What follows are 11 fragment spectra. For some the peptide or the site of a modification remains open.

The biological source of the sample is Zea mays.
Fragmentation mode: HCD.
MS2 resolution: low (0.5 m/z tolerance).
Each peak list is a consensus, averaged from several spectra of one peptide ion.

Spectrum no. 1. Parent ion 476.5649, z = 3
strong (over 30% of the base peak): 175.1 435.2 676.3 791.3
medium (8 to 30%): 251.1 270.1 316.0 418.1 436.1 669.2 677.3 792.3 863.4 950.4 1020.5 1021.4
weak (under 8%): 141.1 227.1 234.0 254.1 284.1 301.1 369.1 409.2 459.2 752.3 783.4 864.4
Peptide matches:
1. YDEASADLKPYR: probable, 90%
Elemental formula: C63H94N16O22 | Monoisotopic mass: 1426.6729 Da
Marked peaks: y1 175.1, a2 251.1, y3-NH3 418.1, y3 435.2, y3 13C 436.1, y5 676.3, y5 13C 677.3, b7 752.3, y6 791.3, y6 13C 792.3, y9 1020.5, y9 13C 1021.4

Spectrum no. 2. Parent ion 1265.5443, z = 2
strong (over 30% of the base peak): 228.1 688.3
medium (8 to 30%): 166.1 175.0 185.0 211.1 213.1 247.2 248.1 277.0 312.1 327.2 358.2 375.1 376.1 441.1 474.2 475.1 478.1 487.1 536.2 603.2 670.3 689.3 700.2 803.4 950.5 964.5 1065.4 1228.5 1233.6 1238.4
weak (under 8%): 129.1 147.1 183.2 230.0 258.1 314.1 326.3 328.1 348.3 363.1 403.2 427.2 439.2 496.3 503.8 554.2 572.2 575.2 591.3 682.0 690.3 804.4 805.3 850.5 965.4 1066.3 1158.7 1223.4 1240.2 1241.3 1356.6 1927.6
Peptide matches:
1. VQVM(ox)EPDTEEQYDFDPLDDTK: secure, 99%
Elemental formula: C108H160N24O44S | Monoisotopic mass: 2529.0741 Da
Marked peaks: y1-H2O 129.1, y1 147.1, b2-NH3 211.1, b2 228.1, y2-H2O 230.0, y2 248.1, b3 327.2, y3 363.1, b4 474.2, y4 478.1, a5 575.2, y5 591.3, b5 603.2, y6-H2O 670.3, y6 688.3, y6 13C 689.3, b6 700.2, y7 803.4, y7 13C 804.4, y8 950.5, y16(2+) 964.5, y9 1065.4, y9 13C 1066.3, y10 1228.5, y11 1356.6

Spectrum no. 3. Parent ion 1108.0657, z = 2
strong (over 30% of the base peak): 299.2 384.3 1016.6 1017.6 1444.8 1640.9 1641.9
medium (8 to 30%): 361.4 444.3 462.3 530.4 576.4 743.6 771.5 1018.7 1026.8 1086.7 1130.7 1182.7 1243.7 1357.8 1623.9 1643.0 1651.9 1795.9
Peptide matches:
1. YPSNLPVSNNIGPLSDADLTK: probable, 90%
Elemental formula: C97H155N25O34 | Monoisotopic mass: 2214.1168 Da
Marked peaks: y3 361.4, b4-H2O 444.3, b4 462.3, y5-NH3 530.4, a7 743.6, b7 771.5, y10 1016.6, y10 13C 1017.6, y20(2+) 1026.8, b10 1086.7, b11-NH3 1182.7, y12 1243.7, y13 1357.8, y14 1444.8, y16-NH3 1623.9, y16 1640.9, y16 13C 1641.9, b16-NH3 1651.9

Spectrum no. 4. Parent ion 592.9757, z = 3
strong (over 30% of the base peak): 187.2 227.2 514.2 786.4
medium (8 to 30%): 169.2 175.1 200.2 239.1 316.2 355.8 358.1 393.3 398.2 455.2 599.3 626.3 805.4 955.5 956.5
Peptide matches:
1. VREEITGSTQTLEWK: uncertain, 60%
2. other: uncertain, 40%
Marked peaks: b2-NH3 239.1, y2-NH3 316.2, b7(2+) 393.3, b4 514.2, a5 599.3, y6-H2O 786.4, b9-H2O 955.5

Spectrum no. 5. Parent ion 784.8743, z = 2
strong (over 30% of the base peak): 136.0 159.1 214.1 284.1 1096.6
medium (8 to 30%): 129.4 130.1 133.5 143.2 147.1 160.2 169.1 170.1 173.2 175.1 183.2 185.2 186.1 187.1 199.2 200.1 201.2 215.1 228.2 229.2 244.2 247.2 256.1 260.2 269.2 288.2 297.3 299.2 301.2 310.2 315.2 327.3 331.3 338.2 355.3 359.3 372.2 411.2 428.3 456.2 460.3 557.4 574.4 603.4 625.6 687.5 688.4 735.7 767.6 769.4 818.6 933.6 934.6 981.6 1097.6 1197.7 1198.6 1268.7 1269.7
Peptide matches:
1. WNATYDMLNEALK: secure, 99%
Elemental formula: C70H105N17O22S | Monoisotopic mass: 1567.7341 Da
Marked peaks: y1-NH3 130.1, immonium Y 136.0, y1 147.1, y2 260.2, b2-NH3 284.1, b2 301.2, y3 331.3, b3-NH3 355.3, b3 372.2, b4-NH3 456.2, y4 460.3, y5-NH3 557.4, y5 574.4, y6 687.5, y6 13C 688.4, y7 818.6, y8 933.6, y8 13C 934.6, y9 1096.6, y9 13C 1097.6, y10 1197.7, y10 13C 1198.6, y11 1268.7, y11 13C 1269.7

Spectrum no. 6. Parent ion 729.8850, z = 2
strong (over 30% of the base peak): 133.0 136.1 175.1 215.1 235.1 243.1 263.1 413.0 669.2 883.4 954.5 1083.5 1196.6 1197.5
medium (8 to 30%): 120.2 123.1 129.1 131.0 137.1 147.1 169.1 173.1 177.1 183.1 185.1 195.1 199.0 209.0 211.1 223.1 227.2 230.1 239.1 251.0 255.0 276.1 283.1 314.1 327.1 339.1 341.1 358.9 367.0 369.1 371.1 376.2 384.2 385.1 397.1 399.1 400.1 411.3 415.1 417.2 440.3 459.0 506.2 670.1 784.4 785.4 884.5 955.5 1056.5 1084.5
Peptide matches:
1. YVLEAVDYFLAR: secure, 99%
Elemental formula: C70H103N15O19 | Monoisotopic mass: 1457.7555 Da
Marked peaks: immonium F 120.2, y1 175.1, a2 235.1, b2 263.1, y3-H2O 341.1, b3 376.2, y4 506.2, y5 669.2, y5 13C 670.1, y6 784.4, y7 883.4, y7 13C 884.5, y8 954.5, y8 13C 955.5, y9 1083.5, y9 13C 1084.5, y10 1196.6, y10 13C 1197.5

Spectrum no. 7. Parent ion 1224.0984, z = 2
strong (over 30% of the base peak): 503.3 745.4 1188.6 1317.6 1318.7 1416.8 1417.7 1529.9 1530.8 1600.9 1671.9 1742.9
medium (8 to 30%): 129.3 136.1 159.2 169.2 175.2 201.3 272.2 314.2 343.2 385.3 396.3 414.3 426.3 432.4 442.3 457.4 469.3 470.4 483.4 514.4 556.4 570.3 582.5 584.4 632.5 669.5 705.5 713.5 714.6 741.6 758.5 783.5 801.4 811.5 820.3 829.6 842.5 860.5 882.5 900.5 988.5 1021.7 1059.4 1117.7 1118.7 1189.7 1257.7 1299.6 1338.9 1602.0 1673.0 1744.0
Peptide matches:
1. VSSSGSSIAAAIVEAEQDLEAQER: secure, 99%
Elemental formula: C100H167N29O42 | Monoisotopic mass: 2446.1823 Da
Marked peaks: a2 159.2, b2-H2O 169.2, y1 175.2, b4-H2O 343.2, y3-H2O 414.3, y3 432.4, y4 503.3, y5 632.5, b8 705.5, y6 745.4, b9-H2O 758.5, b10-H2O 829.6, y7-H2O 842.5, y7 860.5, b11-H2O 900.5, y8 988.5, y9 1117.7, y9 13C 1118.7, y10 1188.6, y10 13C 1189.7, y11-H2O 1299.6, y11 1317.6, y11 13C 1318.7, y12 1416.8, y12 13C 1417.7, y13 1529.9, y13 13C 1530.8, y14 1600.9, y14 13C 1602.0, y15 1671.9, y15 13C 1673.0, y16 1742.9, y16 13C 1744.0

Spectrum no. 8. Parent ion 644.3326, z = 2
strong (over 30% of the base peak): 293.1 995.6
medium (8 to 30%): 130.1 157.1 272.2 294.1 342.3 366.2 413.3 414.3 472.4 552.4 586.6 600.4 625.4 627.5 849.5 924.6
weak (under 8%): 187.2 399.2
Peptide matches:
1. YEAIGELDHIK: probable, 90%
Elemental formula: C58H90N14O19 | Monoisotopic mass: 1286.6507 Da
Marked peaks: y1-NH3 130.1, b2 293.1, y5 625.4, y8 924.6, y9 995.6

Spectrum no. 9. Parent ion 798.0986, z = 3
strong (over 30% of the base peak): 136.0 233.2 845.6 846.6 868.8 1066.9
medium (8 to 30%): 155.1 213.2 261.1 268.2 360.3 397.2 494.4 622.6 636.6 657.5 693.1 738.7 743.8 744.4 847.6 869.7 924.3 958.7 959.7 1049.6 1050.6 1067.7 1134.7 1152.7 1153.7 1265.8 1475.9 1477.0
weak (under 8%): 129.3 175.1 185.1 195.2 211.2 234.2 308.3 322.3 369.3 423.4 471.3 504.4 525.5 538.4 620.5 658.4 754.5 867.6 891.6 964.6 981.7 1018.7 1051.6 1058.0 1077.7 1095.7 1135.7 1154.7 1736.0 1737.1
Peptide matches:
1. YPPGLEPYPLIGHLPQFLANR: secure, 99%
Elemental formula: C115H170N28O28 | Monoisotopic mass: 2391.2739 Da
Marked peaks: immonium Y 136.0, y1 175.1, a2 233.2, b2 261.1, y3 360.3, b4-H2O 397.2, y7(2+) 423.4, y5 620.5, y16(3+) 622.6, b6 657.5, y13(2+) 738.7, b7 754.5, y7 845.6, y7 13C 846.6, y15(2+) 868.8, y8 958.7, y8 13C 959.7, y19(2+) 1066.9, y9-H2O 1077.7, y9 1095.7, y10 1152.7, y10 13C 1153.7, y11 1265.8, y13 1475.9, y13 13C 1477.0, y15 1736.0, y15 13C 1737.1

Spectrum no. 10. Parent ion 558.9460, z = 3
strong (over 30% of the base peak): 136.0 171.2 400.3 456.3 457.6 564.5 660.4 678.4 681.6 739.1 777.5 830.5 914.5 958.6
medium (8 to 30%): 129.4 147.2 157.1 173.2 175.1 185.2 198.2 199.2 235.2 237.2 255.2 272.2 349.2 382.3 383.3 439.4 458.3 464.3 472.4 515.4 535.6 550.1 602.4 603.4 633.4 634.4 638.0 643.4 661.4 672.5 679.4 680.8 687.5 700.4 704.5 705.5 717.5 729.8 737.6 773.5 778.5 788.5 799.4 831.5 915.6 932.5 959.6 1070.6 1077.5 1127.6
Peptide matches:
1. VVDSFGGVHVYDQPR: secure, 99%
Elemental formula: C75H111N21O23 | Monoisotopic mass: 1673.8162 Da
Marked peaks: immonium Y 136.0, a2 171.2, y1 175.1, b2 199.2, y2-NH3 255.2, y2 272.2, y3-H2O 382.3, y3 400.3, y7(2+) 457.6, y4 515.4, y10(2+) 564.5, y11(2+) 638.0, y12-H2O(2+) 672.5, y5 678.4, y5 13C 679.4, y12(2+) 681.6, y13(2+) 739.1, y6 777.5, y6 13C 778.5, y14(2+) 788.5, y7 914.5, y7 13C 915.6, y9 1070.6, y10 1127.6

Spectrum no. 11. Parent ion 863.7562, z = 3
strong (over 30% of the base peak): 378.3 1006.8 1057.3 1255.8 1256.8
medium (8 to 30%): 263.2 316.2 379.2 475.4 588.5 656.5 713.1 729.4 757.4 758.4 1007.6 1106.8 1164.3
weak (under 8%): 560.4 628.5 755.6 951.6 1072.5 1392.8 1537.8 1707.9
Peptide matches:
1. VYDVTPFMDEHPGGDEVLLAVTGK: probable, 90%
Elemental formula: C116H177N27O38S | Monoisotopic mass: 2588.2469 Da
Marked peaks: b2 263.2, b3 378.3, b3 13C 379.2, y5 475.4, b5-H2O 560.4, y6 588.5, y13(2+) 628.5, y19(2+) 1006.8, y20(2+) 1057.3, y21(2+) 1106.8, y22(2+) 1164.3, y13 1255.8, y13 13C 1256.8, y14 1392.8